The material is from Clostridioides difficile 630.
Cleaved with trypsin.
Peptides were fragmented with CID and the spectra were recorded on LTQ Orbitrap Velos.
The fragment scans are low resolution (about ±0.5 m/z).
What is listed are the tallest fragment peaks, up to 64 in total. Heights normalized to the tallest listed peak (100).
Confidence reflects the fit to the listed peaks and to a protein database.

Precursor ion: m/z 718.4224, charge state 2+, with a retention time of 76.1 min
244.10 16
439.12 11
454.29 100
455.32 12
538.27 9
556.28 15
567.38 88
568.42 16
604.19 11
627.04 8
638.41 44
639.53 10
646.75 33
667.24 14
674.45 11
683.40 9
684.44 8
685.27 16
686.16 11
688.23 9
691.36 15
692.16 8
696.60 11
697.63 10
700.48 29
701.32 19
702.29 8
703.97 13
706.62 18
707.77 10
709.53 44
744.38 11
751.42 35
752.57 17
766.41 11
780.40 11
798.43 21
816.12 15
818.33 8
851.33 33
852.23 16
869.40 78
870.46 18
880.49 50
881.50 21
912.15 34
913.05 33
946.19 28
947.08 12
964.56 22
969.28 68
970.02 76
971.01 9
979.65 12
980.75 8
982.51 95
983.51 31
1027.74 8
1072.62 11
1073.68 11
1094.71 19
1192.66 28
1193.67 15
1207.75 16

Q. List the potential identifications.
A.
#1 EVLDVELALPLPK | almost certain, 99%

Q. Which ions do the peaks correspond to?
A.
mz,ion
244.10,y2
439.12,b4-18
454.29,y4
455.32,y4+i
538.27,b5-18
556.28,b5
567.38,y5
568.42,y5+i
638.41,y6
639.53,y6+i
667.24,b6-18
685.27,b6
709.53,precursor-18(2+)
751.42,y7
752.57,y7+i
780.40,b7-18
798.43,b7
869.40,b8
870.46,b8+i
880.49,y8
881.50,y8+i
964.56,b9-18
979.65,y9
980.75,y9+i
982.51,b9
983.51,b9+i
1094.71,y10
1192.66,b11
1193.67,b11+i
1207.75,y11